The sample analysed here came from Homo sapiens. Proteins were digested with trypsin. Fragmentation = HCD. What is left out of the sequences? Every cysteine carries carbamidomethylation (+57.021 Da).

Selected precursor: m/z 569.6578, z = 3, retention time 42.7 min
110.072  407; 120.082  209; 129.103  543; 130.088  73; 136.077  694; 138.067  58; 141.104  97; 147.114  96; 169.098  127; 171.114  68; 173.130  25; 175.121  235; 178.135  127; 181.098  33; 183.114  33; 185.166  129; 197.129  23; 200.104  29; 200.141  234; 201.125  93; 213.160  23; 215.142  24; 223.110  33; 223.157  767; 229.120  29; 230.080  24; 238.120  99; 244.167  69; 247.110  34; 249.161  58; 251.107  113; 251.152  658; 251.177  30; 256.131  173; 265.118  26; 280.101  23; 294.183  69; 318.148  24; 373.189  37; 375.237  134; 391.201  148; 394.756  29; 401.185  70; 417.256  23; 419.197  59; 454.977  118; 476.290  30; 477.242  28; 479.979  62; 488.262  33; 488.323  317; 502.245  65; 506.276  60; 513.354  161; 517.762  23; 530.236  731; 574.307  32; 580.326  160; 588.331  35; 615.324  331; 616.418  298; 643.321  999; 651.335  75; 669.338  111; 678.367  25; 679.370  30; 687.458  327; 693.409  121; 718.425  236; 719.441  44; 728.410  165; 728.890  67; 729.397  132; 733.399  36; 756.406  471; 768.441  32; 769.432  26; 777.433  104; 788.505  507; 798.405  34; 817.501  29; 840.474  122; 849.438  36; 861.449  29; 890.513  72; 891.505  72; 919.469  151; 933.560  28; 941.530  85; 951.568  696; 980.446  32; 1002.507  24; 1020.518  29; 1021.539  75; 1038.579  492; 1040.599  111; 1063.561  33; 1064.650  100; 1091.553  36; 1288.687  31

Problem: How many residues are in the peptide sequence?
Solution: The peptide is 15 residues long.

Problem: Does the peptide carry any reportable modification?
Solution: No reportable modification.

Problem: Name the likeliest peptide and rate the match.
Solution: RDGSNIIYTAKISLR
Assignment confidence: 0.99

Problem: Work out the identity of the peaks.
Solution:
  136.077 imm Y
  173.130 internal IS-CO
  175.121 y1
  183.114 internal IS-H2O
  200.141 internal AK
  201.125 internal IS
  247.110 internal YT-H2O
  265.118 internal YT
  375.237 y3
  394.756 y7^2+
  476.290 y8^2+
  488.323 y4
  502.245 b9-NH3^2+
  530.236 b5
  615.324 a6
  616.418 y5
  643.321 b6
  687.458 y6
  718.425 y13^2+
  728.410 a7
  756.406 b7
  788.505 y7
  919.469 b8
  933.560 y8-H2O
  951.568 y8
  1002.507 b9-H2O
  1020.518 b9
  1063.561 a10
  1064.650 y9
  1091.553 b10